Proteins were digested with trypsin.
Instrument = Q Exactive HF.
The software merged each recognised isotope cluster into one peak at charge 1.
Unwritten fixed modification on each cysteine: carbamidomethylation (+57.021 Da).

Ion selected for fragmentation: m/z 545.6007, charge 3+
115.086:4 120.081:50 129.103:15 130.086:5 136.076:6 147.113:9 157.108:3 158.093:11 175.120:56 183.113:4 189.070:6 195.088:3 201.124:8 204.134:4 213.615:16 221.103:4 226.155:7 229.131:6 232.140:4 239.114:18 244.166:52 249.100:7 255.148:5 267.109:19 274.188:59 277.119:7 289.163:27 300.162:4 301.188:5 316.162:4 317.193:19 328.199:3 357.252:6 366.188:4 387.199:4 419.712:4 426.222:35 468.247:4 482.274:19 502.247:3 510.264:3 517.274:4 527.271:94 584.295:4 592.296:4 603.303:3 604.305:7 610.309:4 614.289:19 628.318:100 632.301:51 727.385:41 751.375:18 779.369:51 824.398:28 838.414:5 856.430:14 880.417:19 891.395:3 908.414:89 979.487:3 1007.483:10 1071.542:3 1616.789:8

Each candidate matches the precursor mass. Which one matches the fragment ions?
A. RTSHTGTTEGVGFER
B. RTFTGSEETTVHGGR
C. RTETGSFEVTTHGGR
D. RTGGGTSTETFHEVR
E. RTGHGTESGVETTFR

C fits best.

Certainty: confident, 99%
Marked peaks: 120.081 imm. F | 157.108 y1-H2O | 158.093 y1-NH3 | 175.120 y1 | 183.113 internal VT-H2O | 195.088 internal HG | 201.124 internal VT | 213.615 y4²⁺ | 221.103 internal TH-H2O | 232.140 y2 | 239.114 internal TH | 277.119 internal FE | 289.163 y3 | 387.199 b3 | 419.712 y8-H2O²⁺ | 426.222 y4 | 527.271 y5 | 604.305 a6 | 610.309 y6-H2O | 614.289 b6-H2O | 628.318 y6 | 632.301 b6 | 727.385 y7 | 751.375 a7 | 779.369 b7 | 838.414 y8-H2O | 856.430 y8 | 880.417 a8 | 891.395 b8-NH3 | 908.414 b8 | 979.487 a9 | 1007.483 b9